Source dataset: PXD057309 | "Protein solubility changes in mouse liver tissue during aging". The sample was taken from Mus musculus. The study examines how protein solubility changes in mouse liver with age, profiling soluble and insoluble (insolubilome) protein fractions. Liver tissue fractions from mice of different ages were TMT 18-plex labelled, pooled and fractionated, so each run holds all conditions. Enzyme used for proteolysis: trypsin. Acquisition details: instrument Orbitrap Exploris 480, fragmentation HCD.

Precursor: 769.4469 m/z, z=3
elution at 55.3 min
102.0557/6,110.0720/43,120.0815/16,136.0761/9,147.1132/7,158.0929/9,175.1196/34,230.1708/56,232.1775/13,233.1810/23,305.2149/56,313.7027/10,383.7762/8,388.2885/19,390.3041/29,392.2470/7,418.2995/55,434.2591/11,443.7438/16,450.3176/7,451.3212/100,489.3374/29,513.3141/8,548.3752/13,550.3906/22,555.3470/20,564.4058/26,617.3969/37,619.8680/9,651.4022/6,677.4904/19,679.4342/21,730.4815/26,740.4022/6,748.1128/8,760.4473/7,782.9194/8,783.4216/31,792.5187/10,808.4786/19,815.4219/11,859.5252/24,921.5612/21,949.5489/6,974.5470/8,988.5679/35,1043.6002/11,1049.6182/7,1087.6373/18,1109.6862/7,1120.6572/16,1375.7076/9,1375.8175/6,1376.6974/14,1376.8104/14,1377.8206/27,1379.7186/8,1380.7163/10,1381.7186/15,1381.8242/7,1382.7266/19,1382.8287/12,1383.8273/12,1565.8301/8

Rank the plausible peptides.
[TMTpro]-GK[TMTpro]ISDEM[Oxidation]EDIIK[TMTpro], probability 0.99

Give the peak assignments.
- 102.0557: Imm-E
- 305.2149: tag ion
- 451.3212: y1
- 555.3470: b5²⁺
- 564.4058: y2
- 619.8680: b6²⁺
- 677.4904: y3
- 748.1128: prec-CH4SO³⁺
- 792.5187: y4
- 815.4219: b9²⁺
- 921.5612: y5
- 1109.6862: b5
- 1565.8301: b9-CH4SO

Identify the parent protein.
Gamma-glutamylcyclotransferase (Ggct, Q9D7X8), residues 170 to 181.

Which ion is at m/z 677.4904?
Identity of m/z 677.4904: y3 - the last 3 residues (IIK), charge 1+.